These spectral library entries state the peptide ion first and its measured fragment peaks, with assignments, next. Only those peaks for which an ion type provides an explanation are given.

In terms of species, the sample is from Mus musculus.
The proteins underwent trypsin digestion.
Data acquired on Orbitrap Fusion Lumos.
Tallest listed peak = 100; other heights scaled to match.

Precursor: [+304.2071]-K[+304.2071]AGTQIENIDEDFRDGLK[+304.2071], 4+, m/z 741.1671
120.080 9 imm(F)
305.214 17 whole tag
433.290 5 b3(2+)
451.319 26 y1
564.403 5 y2
621.424 15 y3
736.451 11 y4
737.514 13 b1
839.983 9 b10(2+)
875.523 5 y5-17
966.621 12 b4
1039.620 100 y6
1094.680 42 b5
1154.648 6 y7
1179.769 7 a6
1207.763 19 b6
1283.690 30 y8
1336.806 21 b7
1398.717 8 y9
1450.847 18 b8
1625.844 13 y11
1754.885 9 y12
1923.029 10 b12
2225.135 7 y17
2961.643 33 p
Conf.: almost certain, 99%

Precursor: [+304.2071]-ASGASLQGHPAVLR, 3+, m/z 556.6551
110.071 84 imm(H)
141.101 8 int. PA-28
158.092 13 y1-17
167.092 15 int. GH-28
169.097 36 int. PA
175.118 52 y1
195.087 15 int. GH
268.165 37 int. PAV
271.176 12 y2-17
288.202 16 y2
305.213 49 whole tag
348.256 11 a1
376.251 40 b1
387.270 8 y3
458.307 17 y4
463.282 17 b2
520.304 38 b3
538.333 20 y5-17
563.345 16 a4
591.341 74 b4
650.377 12 a5
660.362 49 b5-18
678.372 100 b5
692.418 13 y6
749.440 69 y7
763.460 9 a6
773.444 9 b6-18
791.456 21 b6
860.473 22 y8-17
877.497 40 y8
919.515 16 b7
976.532 17 b8
1077.612 9 y10
1292.701 16 y13
Conf.: almost certain, 99%

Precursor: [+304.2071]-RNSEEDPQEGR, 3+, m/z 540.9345
112.087 3 imm(R-17)
158.092 6 y1-17
175.119 11 y1
202.082 4 int. NS
215.114 3 y2-17
226.118 5 int. PQ
232.140 17 y2
258.108 3 int. QE
293.650 3 y5(2+)
305.214 6 whole tag
355.161 3 int. PQE
361.183 4 y3
396.220 3 b4(2+)
460.741 5 b5(2+)
558.331 4 b2-17
566.781 3 b7(2+)
569.267 5 y5-17
586.293 100 y5
630.809 5 b8(2+)
645.363 3 b3-17
701.321 3 y6
774.405 3 b4-17
830.362 4 y7
1035.501 52 b6
1046.436 3 y9
1160.479 4 y10
1620.788 38 p
Conf.: almost certain, 99%

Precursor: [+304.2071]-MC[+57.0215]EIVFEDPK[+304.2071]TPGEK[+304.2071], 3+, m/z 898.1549
120.080 7 imm(F)
290.080 14 int. C[+57.0215]E
305.214 45 whole tag
403.164 6 int. C[+57.0215]EI
408.259 15 a1
436.254 43 b1
451.319 39 y1
502.367 7 int. PK[+304.2071]-28
530.361 19 int. PK[+304.2071]
562.352 17 y2-18
568.291 5 a2
580.363 7 y2
596.285 14 b2
631.410 21 int. PK[+304.2071]T
637.384 10 y3
697.333 26 a3
725.327 81 b3
734.436 100 y4
810.417 19 a4
835.483 23 y5
838.410 67 b4
909.486 4 a5
914.527 4 int. PK[+304.2071]TPGE
937.479 45 b5
1084.553 9 b6
1328.618 43 b8
1364.837 57 y7
Conf.: almost certain, 99%